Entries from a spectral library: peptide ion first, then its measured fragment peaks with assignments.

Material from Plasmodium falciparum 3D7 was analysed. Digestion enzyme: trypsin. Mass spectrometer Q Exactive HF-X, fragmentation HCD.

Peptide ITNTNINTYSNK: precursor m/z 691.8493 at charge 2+
#1 x=101.072 y=9
#2 x=110.072 y=29
#3 x=129.103 y=31 y1-18
#4 x=136.076 y=10 imm. Y
#5 x=149.081 y=11
#6 x=187.145 y=17 a2
#7 x=213.160 y=5
#8 x=215.139 y=10 b2
#9 x=215.501 y=6
#10 x=216.098 y=6
#11 x=223.117 y=6
#12 x=262.152 y=7
#13 x=315.165 y=4
#14 x=319.162 y=7
#15 x=348.190 y=5 y3
#16 x=376.195 y=4
#17 x=408.217 y=5
#18 x=408.333 y=4
#19 x=432.243 y=4
#20 x=447.234 y=20
#21 x=557.253 y=10
#22 x=562.256 y=18
#23 x=576.228 y=10
#24 x=577.228 y=100
#25 x=591.200 y=4
#26 x=644.399 y=25
#27 x=661.327 y=12
#28 x=726.342 y=7 y6
#29 x=727.354 y=5
#30 x=732.370 y=15
#31 x=733.359 y=7
#32 x=763.350 y=9
#33 x=839.433 y=5 y7
#34 x=844.493 y=5
#35 x=861.409 y=19
#36 x=926.750 y=4
#37 x=953.478 y=5 y8
#38 x=976.426 y=22
#39 x=1036.499 y=3 y9-18
#40 x=1054.509 y=6 y9
#41 x=1113.472 y=7
#42 x=1127.505 y=4
#43 x=1168.545 y=7 y10
#44 x=1269.617 y=4 y11
Estimated confidence: high, 99%

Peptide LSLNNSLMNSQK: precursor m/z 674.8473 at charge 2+
#1 x=93.055 y=4
#2 x=95.050 y=4
#3 x=97.065 y=2
#4 x=129.055 y=50
#5 x=129.103 y=65 y1-18
#6 x=131.071 y=100
#7 x=147.113 y=29 y1
#8 x=149.081 y=81
#9 x=173.129 y=34 a2
#10 x=201.124 y=32 b2
#11 x=205.107 y=37
#12 x=223.118 y=39
#13 x=241.129 y=18
#14 x=279.145 y=17
#15 x=297.155 y=22 int. SLN-18
#16 x=315.167 y=19 int. SLN
#17 x=353.182 y=11
#18 x=362.205 y=14 y3
#19 x=365.222 y=4
#20 x=371.192 y=15
#21 x=389.202 y=7
#22 x=427.218 y=7
#23 x=445.229 y=9
#24 x=448.239 y=5
#25 x=459.224 y=4 y4-17
#26 x=463.237 y=7
#27 x=476.248 y=20 y4
#28 x=501.254 y=7
#29 x=519.268 y=9
#30 x=537.275 y=6
#31 x=575.296 y=6
#32 x=593.304 y=5
#33 x=594.291 y=5
#34 x=607.287 y=26 y5
#35 x=705.334 y=8
#36 x=706.350 y=4
#37 x=720.372 y=19 y6
#38 x=789.401 y=3 y7-18
#39 x=790.368 y=3
#40 x=804.413 y=4
#41 x=807.405 y=23 y7
#42 x=874.411 y=4
#43 x=875.430 y=3
#44 x=876.461 y=3
#45 x=904.418 y=6 y8-17
#46 x=921.450 y=21 y8
#47 x=956.535 y=3
#48 x=983.550 y=3
#49 x=1018.465 y=11 y9-17
#50 x=1035.488 y=27 y9
#51 x=1046.455 y=3
#52 x=1079.569 y=4
#53 x=1107.587 y=2
#54 x=1131.575 y=3
#55 x=1148.576 y=10 y10
#56 x=1201.620 y=3
#57 x=1218.572 y=3 y11-17
#58 x=1219.634 y=3
#59 x=1235.591 y=8
Estimated confidence: high, 99%

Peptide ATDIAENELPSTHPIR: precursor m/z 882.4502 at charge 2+
#1 x=129.102 y=7
#2 x=131.070 y=5
#3 x=149.081 y=4
#4 x=155.082 y=5 b2-18
#5 x=173.092 y=5 b2
#6 x=175.119 y=10 y1
#7 x=201.124 y=9 int. DI-28
#8 x=229.118 y=5 int. DI
#9 x=244.094 y=4 int. EN
#10 x=270.109 y=24 b3-18
#11 x=288.120 y=37 b3
#12 x=300.156 y=3 int. DIA
#13 x=315.130 y=3 int. AEN
#14 x=359.157 y=6
#15 x=373.208 y=20 a4
#16 x=385.257 y=35 y3
#17 x=401.204 y=14 b4
#18 x=427.221 y=3 int. ELPS
#19 x=444.174 y=4 int. AENE
#20 x=444.245 y=5 a5
#21 x=454.231 y=3 b5-18
#22 x=472.241 y=9 b5
#23 x=522.316 y=11 y4
#24 x=530.246 y=3
#25 x=540.230 y=2
#26 x=557.257 y=4
#27 x=583.272 y=4 b6-18
#28 x=601.279 y=5 b6
#29 x=623.359 y=4 y5
#30 x=672.290 y=2
#31 x=682.353 y=2 y12(2+)
#32 x=682.845 y=2
#33 x=698.298 y=5 b7-17
#34 x=710.396 y=7 y6
#35 x=715.325 y=3 b7
#36 x=720.405 y=3
#37 x=720.910 y=6
#38 x=790.426 y=4 y7-17
#39 x=807.448 y=100 y7
#40 x=844.371 y=11 b8
#41 x=912.435 y=2
#42 x=920.534 y=30 y8
#43 x=940.420 y=2 b9-17
#44 x=957.456 y=3 b9
#45 x=1030.479 y=2
#46 x=1031.558 y=3 y9-18
#47 x=1032.522 y=2
#48 x=1049.574 y=13 y9
#49 x=1105.528 y=2
#50 x=1106.523 y=2
#51 x=1146.607 y=2
#52 x=1163.619 y=26 y10
#53 x=1274.643 y=2 y11-18
#54 x=1275.628 y=6 y11-17
#55 x=1292.662 y=25 y11
#56 x=1346.673 y=4 y12-17
#57 x=1363.702 y=30 y12
#58 x=1379.629 y=3
#59 x=1476.765 y=2
#60 x=1493.676 y=3
#61 x=1591.790 y=2
Estimated confidence: high, 99%

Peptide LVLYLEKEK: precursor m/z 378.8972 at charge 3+
#1 x=83.050 y=2
#2 x=84.082 y=14 imm. K-17
#3 x=86.097 y=100 imm. L/I
#4 x=87.045 y=2
#5 x=93.055 y=3
#6 x=120.081 y=42
#7 x=129.103 y=28 y1-18
#8 x=131.071 y=17
#9 x=136.076 y=35 imm. Y
#10 x=147.113 y=26 y1
#11 x=185.165 y=48 a2
#12 x=205.096 y=9
#13 x=213.160 y=12 b2
#14 x=215.025 y=11
#15 x=240.135 y=4
#16 x=249.160 y=24 int. LY-28
#17 x=277.155 y=6 int. LY
#18 x=360.199 y=8
#19 x=404.247 y=4 y3
#20 x=405.222 y=3 y6(2+)
#21 x=410.164 y=2
#22 x=461.766 y=3 y7(2+)
#23 x=482.263 y=2
#24 x=487.615 y=2
#25 x=500.274 y=4 int. LEKE
#26 x=515.287 y=2 y4-18
#27 x=533.292 y=8 y4
#28 x=609.324 y=10
#29 x=642.322 y=2
#30 x=646.380 y=19 y5
#31 x=663.340 y=2
#32 x=809.442 y=18 y6
#33 x=922.525 y=3 y7
Estimated confidence: high, 99%

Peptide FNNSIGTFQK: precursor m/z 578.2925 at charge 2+
#1 x=84.045 y=21 imm. Q-17
#2 x=84.082 y=32 imm. K-17
#3 x=86.097 y=100 imm. L/I
#4 x=87.056 y=12 imm. N
#5 x=88.040 y=12
#6 x=120.081 y=80 imm. F
#7 x=129.103 y=52 y1-18
#8 x=131.071 y=41
#9 x=136.076 y=35
#10 x=147.113 y=38 y1
#11 x=185.165 y=37
#12 x=200.140 y=33
#13 x=213.159 y=14
#14 x=217.100 y=10
#15 x=251.103 y=79
#16 x=262.118 y=16 b2
#17 x=279.098 y=10
#18 x=300.340 y=5
#19 x=315.166 y=5 int. NSI
#20 x=355.067 y=13
#21 x=356.071 y=19
#22 x=357.069 y=5
#23 x=360.228 y=8
#24 x=407.157 y=5
#25 x=422.239 y=7 y3
#26 x=430.224 y=11
#27 x=465.165 y=7
#28 x=472.755 y=6
#29 x=477.747 y=8
#30 x=507.262 y=10
#31 x=529.777 y=10
#32 x=580.311 y=25 y5
#33 x=620.345 y=10
#34 x=628.305 y=6
#35 x=685.390 y=7
#36 x=693.393 y=10 y6
#37 x=704.350 y=4
#38 x=705.350 y=5
#39 x=749.382 y=16
#40 x=780.418 y=11 y7
#41 x=796.421 y=4
#42 x=831.418 y=22
#43 x=846.405 y=8
#44 x=860.423 y=11
#45 x=877.441 y=11 y8-17
#46 x=894.474 y=14 y8
#47 x=895.465 y=6
#48 x=906.471 y=9
#49 x=916.468 y=3
#50 x=954.473 y=4
#51 x=959.469 y=3
#52 x=1008.501 y=5 y9
#53 x=1019.474 y=5
Estimated confidence: high, 99%